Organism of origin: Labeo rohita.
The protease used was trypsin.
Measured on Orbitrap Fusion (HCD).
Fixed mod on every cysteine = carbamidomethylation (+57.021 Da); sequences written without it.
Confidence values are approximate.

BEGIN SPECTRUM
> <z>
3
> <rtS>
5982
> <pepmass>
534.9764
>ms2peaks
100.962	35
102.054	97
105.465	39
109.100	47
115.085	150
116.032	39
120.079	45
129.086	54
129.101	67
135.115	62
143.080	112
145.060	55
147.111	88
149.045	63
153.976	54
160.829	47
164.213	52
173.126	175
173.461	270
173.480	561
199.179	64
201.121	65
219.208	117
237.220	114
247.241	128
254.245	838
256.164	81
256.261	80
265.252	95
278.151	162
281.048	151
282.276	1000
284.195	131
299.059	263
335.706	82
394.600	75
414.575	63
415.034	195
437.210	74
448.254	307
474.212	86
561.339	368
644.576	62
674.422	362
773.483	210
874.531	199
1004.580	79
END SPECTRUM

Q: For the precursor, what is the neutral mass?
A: From (m/z − 1.00728) × 3 we get 1601.907 Da.

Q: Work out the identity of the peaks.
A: 561.339 is y5; 674.422 is y6; 448.254 is y4; 773.483 is y7; 874.531 is y8; 278.151 is y2; 115.085 is a2; 284.195 is internal-ILG; 143.080 is b2; 102.054 is immonium E; 147.111 is y1; 256.164 is b3; 129.101 is y1-H2O

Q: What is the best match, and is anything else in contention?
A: AALSGSLETVILGLMK
Confidence: 99%

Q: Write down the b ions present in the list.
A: b2 and b3.